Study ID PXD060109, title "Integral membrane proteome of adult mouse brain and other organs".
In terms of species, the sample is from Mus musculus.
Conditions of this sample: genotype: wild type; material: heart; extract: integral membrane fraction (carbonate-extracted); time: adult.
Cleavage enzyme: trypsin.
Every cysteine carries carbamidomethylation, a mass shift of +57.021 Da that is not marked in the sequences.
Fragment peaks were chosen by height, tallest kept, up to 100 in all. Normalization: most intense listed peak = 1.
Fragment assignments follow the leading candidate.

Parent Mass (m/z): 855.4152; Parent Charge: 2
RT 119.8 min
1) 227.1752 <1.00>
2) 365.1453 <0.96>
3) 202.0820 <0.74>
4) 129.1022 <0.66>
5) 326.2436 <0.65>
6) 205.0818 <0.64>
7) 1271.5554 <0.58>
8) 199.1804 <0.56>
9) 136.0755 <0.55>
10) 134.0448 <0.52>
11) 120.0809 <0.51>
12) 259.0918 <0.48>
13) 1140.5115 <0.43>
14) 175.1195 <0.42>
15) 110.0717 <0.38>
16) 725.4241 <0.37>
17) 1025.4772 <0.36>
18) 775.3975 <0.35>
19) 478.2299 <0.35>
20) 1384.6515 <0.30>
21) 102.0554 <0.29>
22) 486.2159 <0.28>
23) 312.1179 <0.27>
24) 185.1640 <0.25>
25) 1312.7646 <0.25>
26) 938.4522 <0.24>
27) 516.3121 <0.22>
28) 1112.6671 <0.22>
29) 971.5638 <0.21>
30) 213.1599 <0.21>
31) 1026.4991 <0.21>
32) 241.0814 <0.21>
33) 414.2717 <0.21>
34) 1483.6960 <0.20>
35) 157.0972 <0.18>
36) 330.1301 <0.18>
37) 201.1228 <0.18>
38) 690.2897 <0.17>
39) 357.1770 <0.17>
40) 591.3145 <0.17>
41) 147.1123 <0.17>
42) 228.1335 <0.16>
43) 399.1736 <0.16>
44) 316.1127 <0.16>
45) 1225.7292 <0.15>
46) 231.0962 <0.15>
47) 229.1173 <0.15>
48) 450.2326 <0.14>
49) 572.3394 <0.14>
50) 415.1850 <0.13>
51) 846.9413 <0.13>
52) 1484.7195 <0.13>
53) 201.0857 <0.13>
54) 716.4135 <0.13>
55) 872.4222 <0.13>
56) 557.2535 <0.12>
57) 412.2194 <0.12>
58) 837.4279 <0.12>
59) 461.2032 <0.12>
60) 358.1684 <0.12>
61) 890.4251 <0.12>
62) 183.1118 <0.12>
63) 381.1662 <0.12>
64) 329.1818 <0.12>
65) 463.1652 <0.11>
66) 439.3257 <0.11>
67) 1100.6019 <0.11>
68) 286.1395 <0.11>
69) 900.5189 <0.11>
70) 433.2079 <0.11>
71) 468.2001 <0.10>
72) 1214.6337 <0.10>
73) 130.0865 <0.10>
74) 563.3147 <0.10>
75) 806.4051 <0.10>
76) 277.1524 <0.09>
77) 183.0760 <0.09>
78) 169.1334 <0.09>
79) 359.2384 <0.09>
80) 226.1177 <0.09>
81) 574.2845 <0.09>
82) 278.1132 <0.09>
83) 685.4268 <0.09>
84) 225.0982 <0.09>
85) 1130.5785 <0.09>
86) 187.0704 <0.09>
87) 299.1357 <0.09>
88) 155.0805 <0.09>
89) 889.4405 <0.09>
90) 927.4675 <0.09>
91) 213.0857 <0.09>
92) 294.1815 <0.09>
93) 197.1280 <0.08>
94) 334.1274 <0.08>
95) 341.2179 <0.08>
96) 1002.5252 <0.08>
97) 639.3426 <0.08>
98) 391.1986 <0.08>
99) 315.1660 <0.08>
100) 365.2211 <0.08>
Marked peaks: 134.0448: y1+ +D | 205.0818: y2+ +A | 334.1274: y3+ +E | 463.1652: y4+ +E | 690.2897: y7+ +AGV | 202.0820: b2+ +SN | 365.1453: b3+ +Y | 478.2299: b4+ +L | 591.3145: b5+ +L | 806.4051: b7+ +NT | 187.0704: y2-H2O+ | 316.1127: y3-H2O+ | 461.2032: b4-NH3+ | 574.2845: b5-NH3+ | 889.4405: b8-H2O+ | 890.4251: b8-NH3+ | 1002.5252: b9-H2O+ | 1130.5785: b11-H2O+ | 450.2326: a4+ | 563.3147: a5+ | 228.1335: internal AGV | 286.1395: internal GVE | 312.1179: internal EEA-H2O | 329.1818: internal LNT | 330.1301: internal EEA | 341.2179: internal LLN | 357.1770: internal AGVE | 391.1986: internal NYL | 415.1850: internal GVEE | 102.0554: immonium E | 136.0755: immonium Y
Matches:
  SNYLLNTTIAGVEEAD - secure, 99%
Elemental formula: C73H116N18O29 | Calculated mass: 1708.8156 Da | Intensity explained: 33% | Bonds covered: 10 of 15 | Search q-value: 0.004 | Organism: Mus musculus | Specificity: one end was not made by the enzyme | Order not fixed by the main ion series: S1-N2, N6-T7, T8-I9, A10-V12